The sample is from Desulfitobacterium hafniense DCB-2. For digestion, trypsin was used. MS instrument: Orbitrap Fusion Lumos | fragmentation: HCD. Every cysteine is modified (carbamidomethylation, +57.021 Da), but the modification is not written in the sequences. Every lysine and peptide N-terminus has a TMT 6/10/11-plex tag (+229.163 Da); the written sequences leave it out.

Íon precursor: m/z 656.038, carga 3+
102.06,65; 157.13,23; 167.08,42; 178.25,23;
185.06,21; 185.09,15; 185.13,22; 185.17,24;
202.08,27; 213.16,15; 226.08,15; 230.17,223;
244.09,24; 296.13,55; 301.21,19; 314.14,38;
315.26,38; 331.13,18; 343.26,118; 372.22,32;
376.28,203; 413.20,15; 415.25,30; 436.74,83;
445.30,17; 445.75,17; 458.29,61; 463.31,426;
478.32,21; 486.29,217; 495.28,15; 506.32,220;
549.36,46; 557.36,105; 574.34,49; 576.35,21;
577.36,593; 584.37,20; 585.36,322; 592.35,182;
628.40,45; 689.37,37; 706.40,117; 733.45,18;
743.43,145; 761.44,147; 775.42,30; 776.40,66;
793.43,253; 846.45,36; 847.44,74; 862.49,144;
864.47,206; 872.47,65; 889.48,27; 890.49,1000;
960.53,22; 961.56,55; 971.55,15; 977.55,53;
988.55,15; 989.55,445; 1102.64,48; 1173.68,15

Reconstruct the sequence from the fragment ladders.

For precursor m/z 656.038 and charge 3+: neutral mass 1965.092 Da.

y series | from C-terminus | start H2O + H+ (19.018):
y1 376.28: +357.26 = K(+229.16)
y2 463.31: +87.03 = S
y3 592.35: +129.04 = E
y4 706.40: +114.05 = N
y5 793.43: +87.03 = S
y6 864.47: +71.04 = A
y7 977.55: +113.08 = L/I
Between the last y ion and the whole peptide (MH+): 988.55 = residues left unassigned

The b-ion series, read from the N-terminus, with a start of 1.007 (one proton):
b1 343.26: +342.25 = L/I with the terminal +229.16
b2 506.32: +163.06 = Y
b3 577.36: +71.04 = A
b5 761.44: +184.08 = tentatively P + S, order unknown
b6 890.49: +129.05 = E
b7 989.55: +99.06 = V
b8 1102.64: +113.09 = L/I
b9 1173.68: +71.04 = A

So far the sequence reads LYA<gap 184.08>EVLASNESK, with masses in place of the unread parts. L is written for L/I.

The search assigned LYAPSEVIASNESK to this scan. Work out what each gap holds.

The gap of 184.08 is PS, calculated 184.085.
Whole peptide: calculated 1965.082 Da, measured 1965.092.

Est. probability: 0.99
Peak annotations: 102.06 = imm. E, 157.13 = internal-IA-CO, 167.08 = internal-PS-H2O, 185.09 = internal-PS, 185.13 = internal-IA, 185.17 = internal-VI-CO, 202.08 = internal-SN, 213.16 = internal-VI, 226.08 = internal-NE-H2O, 230.17 = tag ion, 244.09 = internal-NE, 296.13 = internal-PSE-H2O, 314.14 = internal-PSE, 315.26 = a1, 331.13 = internal-SNE, 343.26 = b1, 376.28 = y1, 413.20 = internal-PSEV, 445.30 = y2-H2O, 463.31 = y2, 478.32 = a2, 506.32 = b2, 549.36 = a3, 574.34 = y3-H2O, 577.36 = b3, 592.35 = y3, 689.37 = y4-NH3, 706.40 = y4, 733.45 = a5, 743.43 = b5-H2O, 761.44 = b5, 775.42 = y5-H2O, 776.40 = y5-NH3, 793.43 = y5, 846.45 = y6-H2O, 847.44 = y6-NH3, 862.49 = a6, 864.47 = y6, 872.47 = b6-H2O, 890.49 = b6, 960.53 = y7-NH3, 961.56 = a7, 971.55 = b7-H2O, 977.55 = y7, 989.55 = b7, 1102.64 = b8, 1173.68 = b9